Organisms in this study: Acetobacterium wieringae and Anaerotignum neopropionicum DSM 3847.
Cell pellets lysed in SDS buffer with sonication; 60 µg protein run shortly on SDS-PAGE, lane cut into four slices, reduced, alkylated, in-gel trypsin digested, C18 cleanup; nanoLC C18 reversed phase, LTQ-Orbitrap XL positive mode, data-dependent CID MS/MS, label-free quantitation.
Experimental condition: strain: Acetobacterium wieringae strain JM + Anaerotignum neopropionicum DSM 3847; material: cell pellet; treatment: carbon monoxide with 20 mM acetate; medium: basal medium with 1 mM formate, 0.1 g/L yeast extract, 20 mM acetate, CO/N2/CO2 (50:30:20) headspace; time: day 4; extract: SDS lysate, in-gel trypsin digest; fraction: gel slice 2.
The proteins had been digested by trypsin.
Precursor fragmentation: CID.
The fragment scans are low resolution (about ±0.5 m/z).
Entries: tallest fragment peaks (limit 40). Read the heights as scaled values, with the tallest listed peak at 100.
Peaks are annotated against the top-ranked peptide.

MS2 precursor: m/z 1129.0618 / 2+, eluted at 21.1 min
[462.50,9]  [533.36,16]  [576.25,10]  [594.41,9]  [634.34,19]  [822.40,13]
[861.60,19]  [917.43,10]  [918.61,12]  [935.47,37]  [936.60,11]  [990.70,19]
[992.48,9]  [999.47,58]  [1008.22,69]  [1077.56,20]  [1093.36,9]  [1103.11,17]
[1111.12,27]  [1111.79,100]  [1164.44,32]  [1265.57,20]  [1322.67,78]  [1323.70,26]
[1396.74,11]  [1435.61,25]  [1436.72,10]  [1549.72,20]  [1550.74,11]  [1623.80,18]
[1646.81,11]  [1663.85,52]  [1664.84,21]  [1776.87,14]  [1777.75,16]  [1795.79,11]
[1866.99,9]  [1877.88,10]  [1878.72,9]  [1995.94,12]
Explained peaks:
  533.36 y5
  634.34 y6
  861.60 y8
  1077.56 y10
  1164.44 y11
  1265.57 y12
  1322.67 y13
  1435.61 y14
  1549.72 y15
  1663.85 y16
  1776.87 y17
  1877.88 y18
  1008.22 y19²⁺
  594.41 b5
  822.40 b7
  935.47 b8
  992.48 b9
  1396.74 b13
  1623.80 b15
  1795.79 b17
  1866.99 b18
  1995.94 b19
  1646.81 y16-NH3
  576.25 b5-H2O
  917.43 b8-H2O
  918.61 b8-NH3
  936.60 b8 13C
  1323.70 y13 13C
  1436.72 y14 13C
  1550.74 y15 13C
  1664.84 y16 13C
  1777.75 y17 13C
  1878.72 y18 13C
Peptide: LEHTINNLGTSSENLTAAESR (confidence 99%)
Molecular formula: C92H153N29O37
Calculated monoisotopic mass: 2256.0982 Da
Explained intensity: 74%
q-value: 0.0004
Order not shown by the fragments: L1-E2, S12-E13, N14-L15, S20-R21